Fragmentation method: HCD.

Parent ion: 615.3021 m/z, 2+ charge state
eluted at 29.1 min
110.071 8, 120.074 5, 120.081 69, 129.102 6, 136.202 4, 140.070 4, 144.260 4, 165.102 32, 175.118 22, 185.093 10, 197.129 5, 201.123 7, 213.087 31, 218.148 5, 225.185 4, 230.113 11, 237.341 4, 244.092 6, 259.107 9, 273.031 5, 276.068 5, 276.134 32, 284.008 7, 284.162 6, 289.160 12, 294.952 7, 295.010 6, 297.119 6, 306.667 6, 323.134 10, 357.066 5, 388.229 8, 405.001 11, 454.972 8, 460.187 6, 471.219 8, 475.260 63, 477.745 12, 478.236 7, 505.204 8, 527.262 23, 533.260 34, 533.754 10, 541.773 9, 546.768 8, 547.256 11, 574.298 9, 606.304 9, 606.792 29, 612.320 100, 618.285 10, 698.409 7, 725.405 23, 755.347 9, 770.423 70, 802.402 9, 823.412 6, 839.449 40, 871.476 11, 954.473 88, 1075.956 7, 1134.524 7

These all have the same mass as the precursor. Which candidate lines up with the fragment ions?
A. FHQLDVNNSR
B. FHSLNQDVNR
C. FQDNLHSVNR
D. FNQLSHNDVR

FQDNLHSVNR (C). b and y ions matched to peaks: 2 for A, 5 for B, 16 for C and 2 for D.

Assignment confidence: 99%
Ion assignments: H immonium 110.07; F immonium 120.08; y_1 175.12; int. QD 244.09; b_2-NH3 259.11; b_2 276.13; y_2 289.16; y_5^2 306.67; y_3 388.23; b_8^2 471.22; y_4 475.26; y_8^2 477.75; b_4 505.20; y_9-NH3^2 533.26; y_9^2 541.77; precursor-H2O^2 606.30; precursor-NH3^2 606.79; y_5 612.32; b_5 618.29; y_6 725.41; b_6 755.35; y_7 839.45; y_8 954.47